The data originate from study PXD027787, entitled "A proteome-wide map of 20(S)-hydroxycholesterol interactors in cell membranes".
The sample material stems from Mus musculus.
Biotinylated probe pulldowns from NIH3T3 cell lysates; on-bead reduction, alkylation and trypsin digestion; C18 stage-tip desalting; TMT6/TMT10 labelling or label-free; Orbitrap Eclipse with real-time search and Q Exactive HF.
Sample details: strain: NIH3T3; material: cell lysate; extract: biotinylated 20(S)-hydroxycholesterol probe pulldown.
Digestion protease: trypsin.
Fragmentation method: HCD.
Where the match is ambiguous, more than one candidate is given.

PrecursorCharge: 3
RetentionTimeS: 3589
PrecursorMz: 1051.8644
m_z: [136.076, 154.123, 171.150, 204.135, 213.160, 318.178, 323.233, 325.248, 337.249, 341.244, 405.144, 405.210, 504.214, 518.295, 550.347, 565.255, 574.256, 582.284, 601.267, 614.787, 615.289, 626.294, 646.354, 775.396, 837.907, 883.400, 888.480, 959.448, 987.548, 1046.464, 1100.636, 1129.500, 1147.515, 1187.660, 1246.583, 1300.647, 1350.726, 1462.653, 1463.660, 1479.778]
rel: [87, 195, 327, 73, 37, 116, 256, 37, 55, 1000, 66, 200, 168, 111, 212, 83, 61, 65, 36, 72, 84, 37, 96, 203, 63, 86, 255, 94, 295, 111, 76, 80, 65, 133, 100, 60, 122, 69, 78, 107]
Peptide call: VGEM[+15.9949]APPNAYTVTDLVEYSIVIEQLSNGK
Estimated confidence: 99%
Mods: oxidation on M4 | Formula: C139H221N33O48S | Calculated monoisotopic mass: 3152.5587 Da | Precursor error: +4.0 ppm | Share of listed intensity explained: 51% | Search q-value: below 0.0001 | From protein: Dolichyl-diphosphooligosaccharide--protein glycosyltransferase 48 kDa subunit (Ddost, Q3UG68) | Location: 301-329 | Protein's organism: Mus musculus | Measured neutral mass: 3152.571 Da
Peaks accounted for:
mz,ion
204.135,y2+
318.178,y3+
405.210,y4+
518.295,y5+
646.354,y6+
775.396,y7+
888.480,y8+
987.548,y9+
1100.636,y10+
1187.660,y11+
1350.726,y12+
1479.778,y13+
504.214,b5+
601.267,b6+
883.400,b9+
1046.464,b10+
1147.515,b11+
1246.583,b12+
1462.653,b14+
1129.500,b11-H2O+
213.160,int. LV
405.144,int. GEM[+15.9949]A
136.076,imm(Y)
1463.660,b14+ isotope